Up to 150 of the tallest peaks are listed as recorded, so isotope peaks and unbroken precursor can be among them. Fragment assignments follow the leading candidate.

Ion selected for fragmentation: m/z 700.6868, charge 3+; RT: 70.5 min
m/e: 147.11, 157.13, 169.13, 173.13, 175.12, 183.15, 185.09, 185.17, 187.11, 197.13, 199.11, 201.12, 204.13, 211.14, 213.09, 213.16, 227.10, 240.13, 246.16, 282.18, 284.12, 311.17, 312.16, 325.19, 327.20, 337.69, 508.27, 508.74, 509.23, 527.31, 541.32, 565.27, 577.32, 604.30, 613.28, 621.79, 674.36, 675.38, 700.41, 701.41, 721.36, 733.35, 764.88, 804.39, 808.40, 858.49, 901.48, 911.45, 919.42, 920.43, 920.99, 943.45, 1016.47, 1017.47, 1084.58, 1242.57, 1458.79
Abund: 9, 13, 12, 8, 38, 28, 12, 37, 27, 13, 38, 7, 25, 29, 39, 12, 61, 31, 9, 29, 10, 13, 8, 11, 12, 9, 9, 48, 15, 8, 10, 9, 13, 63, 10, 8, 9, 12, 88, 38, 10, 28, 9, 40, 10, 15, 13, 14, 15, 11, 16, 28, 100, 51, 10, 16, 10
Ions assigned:
175.12	y1
183.15	internal PI-CO
185.09	internal PD-CO
199.11	internal PE-CO
211.14	internal PI
213.09	internal PD
227.10	internal PE
246.16	y2
282.18	internal PIA
284.12	internal PDA
337.69	b6++
508.74	y10++
577.32	b5
604.30	y6
613.28	y12-NH3++
621.79	y12++
674.36	b6
733.35	y7
804.39	y8
858.49	b8
919.42	y9
920.43	y9 iso1
1016.47	y10
1017.47	y10 iso1
1084.58	b10
1242.57	y12
Putative IDs:
1) MKVAFPIAPEPDAESAEAAR, probability 99%
Elemental formula: C92H146N24O30S; Intensity explained: 58%; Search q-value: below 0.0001; Protein match: Probable GTP-binding protein EngB (engB, A1B0E6); Protein positions: 1-20; Species: Paracoccus denitrificans; Observed mass: 2099.039 Da; Order taken from the database: M1-F5, I7-A8, P9-E10, S15-A18

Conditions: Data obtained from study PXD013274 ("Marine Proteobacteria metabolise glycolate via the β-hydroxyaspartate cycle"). Taxon: Paracoccus denitrificans PD1222. Sample conditions: strain: PD1222; material: cells; time: mid-exponential phase; extract: SDS lysate, tryptic peptides (SP3). Proteolysis: trypsin. Acquisition instrument: Q Exactive.